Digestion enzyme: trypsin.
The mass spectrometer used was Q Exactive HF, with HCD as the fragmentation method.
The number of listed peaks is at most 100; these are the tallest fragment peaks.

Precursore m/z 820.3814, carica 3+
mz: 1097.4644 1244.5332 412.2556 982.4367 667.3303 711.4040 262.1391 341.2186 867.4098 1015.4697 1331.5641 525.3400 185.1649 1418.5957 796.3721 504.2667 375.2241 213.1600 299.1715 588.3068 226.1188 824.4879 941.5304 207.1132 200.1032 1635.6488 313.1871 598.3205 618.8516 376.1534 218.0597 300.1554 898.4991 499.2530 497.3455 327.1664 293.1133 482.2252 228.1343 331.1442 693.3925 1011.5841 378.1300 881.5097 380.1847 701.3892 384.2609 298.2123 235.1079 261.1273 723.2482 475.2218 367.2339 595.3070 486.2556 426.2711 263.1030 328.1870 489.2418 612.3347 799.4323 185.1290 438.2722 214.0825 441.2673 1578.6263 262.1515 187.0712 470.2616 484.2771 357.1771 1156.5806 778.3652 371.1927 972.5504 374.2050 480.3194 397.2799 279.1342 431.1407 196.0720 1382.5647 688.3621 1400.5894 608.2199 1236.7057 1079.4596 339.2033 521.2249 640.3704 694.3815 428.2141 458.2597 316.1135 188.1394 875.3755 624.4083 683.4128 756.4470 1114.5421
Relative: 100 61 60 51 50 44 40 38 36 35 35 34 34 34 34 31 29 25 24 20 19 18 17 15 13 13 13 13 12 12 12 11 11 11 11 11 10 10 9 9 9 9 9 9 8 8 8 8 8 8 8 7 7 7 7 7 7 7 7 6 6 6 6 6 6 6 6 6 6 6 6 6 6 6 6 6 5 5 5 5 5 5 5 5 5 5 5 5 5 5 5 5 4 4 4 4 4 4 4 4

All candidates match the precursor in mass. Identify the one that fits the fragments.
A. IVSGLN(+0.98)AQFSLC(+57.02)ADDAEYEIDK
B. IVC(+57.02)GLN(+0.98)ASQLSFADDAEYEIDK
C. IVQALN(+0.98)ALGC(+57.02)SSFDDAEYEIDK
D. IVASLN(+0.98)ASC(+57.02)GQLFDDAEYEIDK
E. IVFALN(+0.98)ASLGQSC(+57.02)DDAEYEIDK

Choose C, IVQALN(+0.98)ALGC(+57.02)SSFDDAEYEIDK.

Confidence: confident, 98%
Peak assignments:
| m/z | ion |
|---|---|
| 185.1290 | int. AL |
| 185.1649 | a2 |
| 187.0712 | int. N(+0.98)A |
| 200.1032 | int. QA |
| 207.1132 | int. SF-CO |
| 213.1600 | b2 |
| 218.0597 | int. GC(+57.02) |
| 228.1343 | int. VQ |
| 235.1079 | int. SF |
| 262.1391 | y2 |
| 263.1030 | int. FD |
| 293.1133 | int. EY |
| 299.1715 | int. VQA |
| 300.1554 | int. ALN(+0.98) |
| 313.1871 | int. QAL |
| 316.1135 | int. DAE |
| 331.1442 | int. LGC(+57.02) |
| 341.2186 | b3 |
| 357.1771 | int. N(+0.98)ALG |
| 371.1927 | int. ALN(+0.98)A |
| 375.2241 | y3 |
| 378.1300 | int. FDD |
| 384.2609 | a4 |
| 412.2556 | b4 |
| 428.2141 | int. QALN(+0.98) |
| 431.1407 | int. DDAE |
| 486.2556 | y4-H2O |
| 497.3455 | a5 |
| 504.2667 | y4 |
| 521.2249 | int. YEID |
| 525.3400 | b5 |
| 640.3704 | b6 |
| 667.3303 | y5 |
| 683.4128 | a7 |
| 693.3925 | b7-H2O |
| 694.3815 | b7-NH3 |
| 711.4040 | b7 |
| 778.3652 | y6-H2O |
| 796.3721 | y6 |
| 824.4879 | b8 |
| 867.4098 | y7 |
| 881.5097 | b9 |
| 982.4367 | y8 |
| 1079.4596 | y9-H2O |
| 1097.4644 | y9 |
| 1244.5332 | y10 |
| 1331.5641 | y11 |
| 1400.5894 | y12-H2O |
| 1418.5957 | y12 |
| 1578.6263 | y13 |
| 1635.6488 | y14 |